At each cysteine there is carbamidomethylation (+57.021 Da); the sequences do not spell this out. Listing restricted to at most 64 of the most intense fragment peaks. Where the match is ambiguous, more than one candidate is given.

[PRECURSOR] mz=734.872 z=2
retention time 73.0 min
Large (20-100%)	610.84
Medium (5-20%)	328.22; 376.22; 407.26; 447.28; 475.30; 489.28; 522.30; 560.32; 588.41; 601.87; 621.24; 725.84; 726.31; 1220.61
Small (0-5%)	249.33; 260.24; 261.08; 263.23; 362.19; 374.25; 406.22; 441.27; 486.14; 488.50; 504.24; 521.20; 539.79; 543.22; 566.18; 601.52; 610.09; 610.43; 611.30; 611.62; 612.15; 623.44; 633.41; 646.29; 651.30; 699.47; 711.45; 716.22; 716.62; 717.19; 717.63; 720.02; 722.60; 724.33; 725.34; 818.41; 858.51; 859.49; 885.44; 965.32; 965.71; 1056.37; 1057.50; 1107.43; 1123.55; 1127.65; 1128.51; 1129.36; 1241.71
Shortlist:
- FTPGTFTNQITNK [almost certain, 99%]
Mods: none | Chemical formula: C66H101N17O21 | Intensity explained: 54% | Bonds covered: 6 of 12 | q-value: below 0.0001 | Neutral mass: 1467.729 Da
Assigned peaks: 249.33 b_2; 261.08 y_2; 328.22 b_3-H2O; 362.19 y_3; 475.30 y_4; 601.87 y_11-H2O++; 610.84 y_11++; 633.41 b_6-H2O; 717.19 y_6; 725.84 prec-H2O++; 965.32 y_8; 1107.43 b_10; 1220.61 y_11

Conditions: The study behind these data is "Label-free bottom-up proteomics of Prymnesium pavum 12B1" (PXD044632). Material from Prymnesium parvum was analysed. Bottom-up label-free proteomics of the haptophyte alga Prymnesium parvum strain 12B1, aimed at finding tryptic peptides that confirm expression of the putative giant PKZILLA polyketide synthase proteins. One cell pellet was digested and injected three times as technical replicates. Experimental condition: strain: 12B1; material: lyophilized cell pellet; extract: tryptic peptides (urea/SDS lysate). The peptides result from digestion with trypsin. MS2 spectra: CID, acquired on Orbitrap Fusion. Expect fragment mass errors of up to 0.5 m/z.